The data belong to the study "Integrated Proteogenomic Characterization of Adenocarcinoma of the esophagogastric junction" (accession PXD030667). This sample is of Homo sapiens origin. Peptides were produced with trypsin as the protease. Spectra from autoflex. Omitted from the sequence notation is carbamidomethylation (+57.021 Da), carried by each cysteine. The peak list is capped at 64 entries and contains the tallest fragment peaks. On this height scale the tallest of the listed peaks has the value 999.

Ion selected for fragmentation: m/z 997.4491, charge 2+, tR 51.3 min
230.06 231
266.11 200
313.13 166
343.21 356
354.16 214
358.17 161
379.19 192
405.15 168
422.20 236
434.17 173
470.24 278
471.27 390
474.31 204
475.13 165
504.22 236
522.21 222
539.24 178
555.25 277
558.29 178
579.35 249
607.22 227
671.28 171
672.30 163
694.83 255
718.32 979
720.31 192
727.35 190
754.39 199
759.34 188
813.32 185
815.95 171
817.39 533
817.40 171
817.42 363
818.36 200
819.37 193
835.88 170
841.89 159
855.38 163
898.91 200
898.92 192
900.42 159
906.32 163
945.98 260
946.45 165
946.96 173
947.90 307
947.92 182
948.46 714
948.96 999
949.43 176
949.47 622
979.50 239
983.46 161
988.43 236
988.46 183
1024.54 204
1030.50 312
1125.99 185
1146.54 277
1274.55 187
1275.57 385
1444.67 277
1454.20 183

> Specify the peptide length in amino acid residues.
17 residues.

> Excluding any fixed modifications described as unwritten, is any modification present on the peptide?
Yes, the following: phosphorylation on S3.

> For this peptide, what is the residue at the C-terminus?
Arginine (R).

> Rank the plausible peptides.
VPS(ph)WGLEDNVVCSQPAR
Posterior probability: 99%

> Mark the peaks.
y3 = 343.21 | y4 = 471.27 | y5 = 558.29 | b5 = 607.22 | y6 = 718.32 | b6 = 720.31 | y7 = 817.40 | y16-H3PO4(2+) = 898.92 | y16(2+) = 947.92 | parent-H3PO4(2+) = 948.46 | parent-H3PO4(2+) isotope = 948.96 | parent-H2O(2+) = 988.43 | y9 = 1030.50 | y11 = 1274.55 | y13 = 1444.67

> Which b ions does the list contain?
b5 and b6.

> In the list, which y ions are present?
y3, y4, y5, y6, y7, y9, y11, y13 and y16.